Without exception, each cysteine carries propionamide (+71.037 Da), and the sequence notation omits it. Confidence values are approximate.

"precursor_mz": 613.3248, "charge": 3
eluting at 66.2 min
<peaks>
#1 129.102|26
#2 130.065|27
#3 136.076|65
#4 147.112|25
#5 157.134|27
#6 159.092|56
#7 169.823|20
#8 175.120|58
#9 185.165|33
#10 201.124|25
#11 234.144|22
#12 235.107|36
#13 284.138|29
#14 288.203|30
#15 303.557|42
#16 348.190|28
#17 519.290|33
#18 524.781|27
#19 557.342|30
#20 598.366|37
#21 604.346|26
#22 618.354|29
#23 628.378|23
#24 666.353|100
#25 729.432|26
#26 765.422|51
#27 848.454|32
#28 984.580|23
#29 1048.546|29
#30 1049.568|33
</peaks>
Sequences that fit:
1) IAYVSQQPWVFSGTVR [0.90]
Modified residues: none
Molecular formula: C86H128N22O23
Precursor error: +0.2 ppm
Explained intensity: 54%
Bond coverage: 6 of 15
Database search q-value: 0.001
Labelled peaks:
  136.076 Y immonium
  157.134 a_2
  159.092 W immonium
  175.120 y_1
  201.124 internal-TV
  235.107 internal-AY
  284.138 internal-PW
  348.190 b_3
  519.290 y_5
  524.781 y_9^2
  666.353 y_6
  765.422 y_7
  1048.546 y_9

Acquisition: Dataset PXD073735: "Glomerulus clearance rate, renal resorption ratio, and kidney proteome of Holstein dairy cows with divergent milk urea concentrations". The sample was taken from Bos taurus. Sample details: strain: German Holstein; material: kidney cortex and medulla; medium: total mixed ration, 15% crude protein. Proteins were proteolysed with trypsin. The measurements were made on Q Exactive HF.